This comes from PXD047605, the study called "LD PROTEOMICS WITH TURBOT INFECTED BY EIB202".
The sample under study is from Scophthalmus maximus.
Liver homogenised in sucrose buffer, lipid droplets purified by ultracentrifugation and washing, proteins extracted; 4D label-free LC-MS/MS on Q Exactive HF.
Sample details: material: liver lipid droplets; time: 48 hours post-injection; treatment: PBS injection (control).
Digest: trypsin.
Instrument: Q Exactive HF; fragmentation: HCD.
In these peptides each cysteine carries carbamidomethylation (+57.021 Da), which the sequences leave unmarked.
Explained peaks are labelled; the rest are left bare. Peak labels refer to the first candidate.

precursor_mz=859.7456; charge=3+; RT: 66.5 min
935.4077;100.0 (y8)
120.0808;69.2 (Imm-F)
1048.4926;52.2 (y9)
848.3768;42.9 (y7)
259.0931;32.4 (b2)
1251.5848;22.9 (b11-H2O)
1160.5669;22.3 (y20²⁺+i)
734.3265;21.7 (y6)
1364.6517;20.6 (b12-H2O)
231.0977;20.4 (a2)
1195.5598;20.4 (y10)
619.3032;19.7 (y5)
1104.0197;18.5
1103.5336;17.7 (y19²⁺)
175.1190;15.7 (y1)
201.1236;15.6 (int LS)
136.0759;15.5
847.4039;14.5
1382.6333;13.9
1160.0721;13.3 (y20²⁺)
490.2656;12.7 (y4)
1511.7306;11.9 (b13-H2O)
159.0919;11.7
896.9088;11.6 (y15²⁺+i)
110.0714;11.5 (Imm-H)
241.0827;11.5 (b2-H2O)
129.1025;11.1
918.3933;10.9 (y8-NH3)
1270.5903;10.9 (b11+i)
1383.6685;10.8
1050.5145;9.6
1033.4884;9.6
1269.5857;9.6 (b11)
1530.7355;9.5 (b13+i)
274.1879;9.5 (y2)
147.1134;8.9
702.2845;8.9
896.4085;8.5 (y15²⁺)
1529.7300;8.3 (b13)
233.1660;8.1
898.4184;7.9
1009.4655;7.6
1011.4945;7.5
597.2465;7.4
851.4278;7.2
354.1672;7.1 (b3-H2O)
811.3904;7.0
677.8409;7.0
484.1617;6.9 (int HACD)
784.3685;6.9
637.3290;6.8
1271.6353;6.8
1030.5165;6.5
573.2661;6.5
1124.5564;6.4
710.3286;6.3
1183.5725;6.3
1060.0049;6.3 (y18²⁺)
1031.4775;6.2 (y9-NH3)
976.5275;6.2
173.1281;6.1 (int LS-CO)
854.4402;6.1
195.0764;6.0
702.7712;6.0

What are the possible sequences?
1) EELSTLIHACDLFLSNDESEVR (99%)

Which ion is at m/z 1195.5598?
m/z 1195.5598 is due to y10, that is, the last 10 residues (FLSNDESEVR), charge 1+.

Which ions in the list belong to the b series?
b2, b11 and b13.

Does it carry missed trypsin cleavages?
No.